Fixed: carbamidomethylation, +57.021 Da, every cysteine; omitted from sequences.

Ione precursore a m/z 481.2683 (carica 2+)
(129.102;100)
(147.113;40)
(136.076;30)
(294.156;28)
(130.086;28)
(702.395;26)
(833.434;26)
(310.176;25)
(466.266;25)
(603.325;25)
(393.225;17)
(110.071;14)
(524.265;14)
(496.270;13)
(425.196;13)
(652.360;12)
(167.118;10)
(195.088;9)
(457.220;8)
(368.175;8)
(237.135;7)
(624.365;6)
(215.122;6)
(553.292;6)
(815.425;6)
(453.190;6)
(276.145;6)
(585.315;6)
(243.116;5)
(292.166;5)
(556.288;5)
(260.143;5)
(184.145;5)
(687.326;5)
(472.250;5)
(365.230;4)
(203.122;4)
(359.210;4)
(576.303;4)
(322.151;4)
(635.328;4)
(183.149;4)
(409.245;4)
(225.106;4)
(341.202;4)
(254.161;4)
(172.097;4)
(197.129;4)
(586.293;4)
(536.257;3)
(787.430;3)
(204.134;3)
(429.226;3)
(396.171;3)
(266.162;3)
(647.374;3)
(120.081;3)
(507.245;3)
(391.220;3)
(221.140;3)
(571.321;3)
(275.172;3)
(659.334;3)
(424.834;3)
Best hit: KMVHGVYK
Reliability: high, 99%
Elemental formula: C44H72N12O10S
Bonds covered: 7 of 7
Protein's organism: Homo sapiens
Neutral mass: 960.522 Da
Order taken from the database: none
Peak annotations:
110.071: imm(H)
129.102: y1-H2O
130.086: y1-NH3
136.076: imm(Y)
147.113: y1
195.088: int. HG
237.135: int. VH
243.116: b2-NH3
260.143: b2
292.166: y2-H2O
294.156: int. VHG
310.176: y2
341.202: b3-H2O
359.210: b3
368.175: int. MVH
393.225: int. VHGV
409.245: y3
425.196: int. MVHG
457.220: int. HGVY
466.266: y4
496.270: b4
553.292: b5
586.293: y5-NH3
603.325: y5
624.365: a6
635.328: b6-NH3
652.360: b6
702.395: y6
787.430: a7
815.425: b7
833.434: y7

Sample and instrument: Sample origin: Homo sapiens. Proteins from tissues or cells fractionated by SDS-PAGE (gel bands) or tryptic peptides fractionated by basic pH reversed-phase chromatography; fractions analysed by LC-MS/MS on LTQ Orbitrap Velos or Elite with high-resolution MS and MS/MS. Conditions of this sample: clinical group: histologically normal; time: adult; material: rectum; extract: basic reversed-phase peptide fractionation; method: basic reversed-phase fractionation, LTQ Orbitrap Elite; fraction: 23. The peptides result from digestion with trypsin. Ion dissociation was performed by HCD.